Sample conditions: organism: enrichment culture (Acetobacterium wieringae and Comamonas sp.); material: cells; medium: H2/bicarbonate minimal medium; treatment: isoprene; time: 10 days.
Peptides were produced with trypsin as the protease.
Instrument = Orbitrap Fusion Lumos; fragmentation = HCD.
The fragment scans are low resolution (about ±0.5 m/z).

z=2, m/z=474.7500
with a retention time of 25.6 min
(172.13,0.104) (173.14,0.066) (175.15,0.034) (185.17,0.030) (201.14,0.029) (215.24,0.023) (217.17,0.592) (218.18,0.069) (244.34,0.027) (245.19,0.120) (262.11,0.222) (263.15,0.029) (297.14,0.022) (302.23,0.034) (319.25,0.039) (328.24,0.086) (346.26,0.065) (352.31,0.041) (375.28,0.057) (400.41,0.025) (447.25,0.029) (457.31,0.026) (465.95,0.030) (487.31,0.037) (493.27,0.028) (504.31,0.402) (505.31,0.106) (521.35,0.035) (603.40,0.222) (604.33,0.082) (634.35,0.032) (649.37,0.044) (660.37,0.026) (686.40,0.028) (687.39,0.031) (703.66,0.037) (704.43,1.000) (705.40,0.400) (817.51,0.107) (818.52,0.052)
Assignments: 175.15 = y1 | 217.17 = a2 | 245.19 = b2 | 262.11 = y2 | 319.25 = y3 | 328.24 = b3-H2O | 346.26 = b3 | 447.25 = y4 | 465.95 = precursor-H2O++ | 487.31 = y5-NH3 | 504.31 = y5 | 505.31 = y5 isotope | 603.40 = y6 | 604.33 = y6 isotope | 686.40 = y7-H2O | 704.43 = y7 | 705.40 = y7 isotope | 817.51 = y8 | 818.52 = y8 isotope
Proposed peptide: MITVGQGSR, 99%
Modifications: none
Formula: C38H69N13O13S
Calculated monoisotopic mass: 947.4859 Da
Precursor error: -0.4 ppm
Intensity explained: 82%
Cleavages seen: 8 of 8
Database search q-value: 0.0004
Precursor neutral mass: 947.485 Da
Order not fixed by the main ion series: none